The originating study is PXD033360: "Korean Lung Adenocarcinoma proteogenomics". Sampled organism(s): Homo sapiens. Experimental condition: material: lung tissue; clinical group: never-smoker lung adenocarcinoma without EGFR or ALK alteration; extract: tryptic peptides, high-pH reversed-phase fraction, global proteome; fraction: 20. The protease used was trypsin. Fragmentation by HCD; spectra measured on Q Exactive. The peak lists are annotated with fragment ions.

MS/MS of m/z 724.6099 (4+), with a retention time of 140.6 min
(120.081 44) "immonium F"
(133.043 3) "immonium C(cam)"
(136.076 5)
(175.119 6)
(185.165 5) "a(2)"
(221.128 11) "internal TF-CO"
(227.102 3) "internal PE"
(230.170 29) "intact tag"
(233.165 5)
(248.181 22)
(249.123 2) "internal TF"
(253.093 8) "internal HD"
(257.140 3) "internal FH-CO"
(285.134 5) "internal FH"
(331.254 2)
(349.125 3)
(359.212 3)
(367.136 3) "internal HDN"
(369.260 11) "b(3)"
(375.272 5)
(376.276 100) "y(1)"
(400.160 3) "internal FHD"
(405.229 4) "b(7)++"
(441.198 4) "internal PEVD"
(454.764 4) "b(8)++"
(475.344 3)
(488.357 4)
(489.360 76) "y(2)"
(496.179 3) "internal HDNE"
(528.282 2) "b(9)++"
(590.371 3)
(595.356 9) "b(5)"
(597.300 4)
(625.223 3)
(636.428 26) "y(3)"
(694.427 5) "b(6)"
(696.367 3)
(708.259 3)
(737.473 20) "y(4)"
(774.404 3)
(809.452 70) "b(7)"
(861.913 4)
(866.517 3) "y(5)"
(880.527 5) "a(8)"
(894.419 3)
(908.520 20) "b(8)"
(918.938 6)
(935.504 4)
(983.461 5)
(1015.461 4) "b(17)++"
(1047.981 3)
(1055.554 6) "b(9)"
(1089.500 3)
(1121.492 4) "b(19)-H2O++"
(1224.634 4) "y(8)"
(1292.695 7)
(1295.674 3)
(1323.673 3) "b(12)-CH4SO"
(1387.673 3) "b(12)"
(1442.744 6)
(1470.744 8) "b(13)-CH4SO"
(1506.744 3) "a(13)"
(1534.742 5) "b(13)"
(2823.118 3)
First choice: LVRPEVDVM[+15.9949]C[+57.0215]TAFHDNEETFLK[+229.1629], 99%
Modified residues: oxidation on M9, carbamidomethylation on C10 and a TMT 6/10/11-plex tag on K22 | Calculated mass: 2894.4146 Da | Matched intensity: 81% | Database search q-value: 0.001 | Protein: Albumin (ALB, P02768) | Protein positions: 139-160 | Neutral mass: 2894.410 Da | Order not fixed by the main ion series: L1-R3, P4-E5, C10-A12, D15-E17